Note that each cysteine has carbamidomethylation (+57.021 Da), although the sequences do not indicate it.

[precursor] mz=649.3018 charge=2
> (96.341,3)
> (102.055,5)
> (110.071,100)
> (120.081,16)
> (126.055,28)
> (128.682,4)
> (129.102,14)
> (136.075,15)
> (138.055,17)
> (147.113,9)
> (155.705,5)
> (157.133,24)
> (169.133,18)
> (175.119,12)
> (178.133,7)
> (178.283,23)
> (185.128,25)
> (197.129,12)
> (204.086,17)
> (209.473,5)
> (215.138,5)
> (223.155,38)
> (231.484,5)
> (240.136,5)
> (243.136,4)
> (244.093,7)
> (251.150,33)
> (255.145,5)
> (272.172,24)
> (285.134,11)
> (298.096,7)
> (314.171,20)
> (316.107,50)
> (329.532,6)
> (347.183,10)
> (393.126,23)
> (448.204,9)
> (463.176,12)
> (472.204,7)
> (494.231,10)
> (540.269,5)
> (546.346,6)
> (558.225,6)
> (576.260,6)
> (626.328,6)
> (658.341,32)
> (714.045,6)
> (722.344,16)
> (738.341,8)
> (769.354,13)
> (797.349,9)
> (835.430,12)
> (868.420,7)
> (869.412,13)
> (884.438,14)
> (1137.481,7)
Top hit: HLNEIDLFHC 99%
Modified residues: only the fixed ones | Calculated mass: 1296.5921 Da | Explained intensity: 39% | Cleavages seen: 5 of 9 | Protein: Prostaglandin E synthase 3 (PTGES3, Q15185) | Position in protein: 49-58 | Protein's organism: Homo sapiens | Observed mass: 1296.589 Da | Peptide ends: one end was not made by the enzyme | Residues the ladder does not order: H1-L2, N3-E4, I5-D6, H9-C10
Ions assigned: imm(H) at 110.071, y2 at 316.107, a2 at 223.155, b2 at 251.150, imm(F) at 120.081, b6 at 722.344, b7 at 835.430, y3 at 463.176, b4 at 494.231, b3-18 at 347.183, internal-NEID at 472.204, y2-18 at 298.096, y4 at 576.260, imm(E) at 102.055

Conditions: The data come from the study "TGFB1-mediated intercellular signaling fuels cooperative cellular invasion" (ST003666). Organism(s): Homo sapiens. The sample: material: conditioned medium; strain: follower subpopulation. Digestion: trypsin. Data were collected with HCD fragmentation on Thermo Orbitrap Fusion Lumos Tribrid.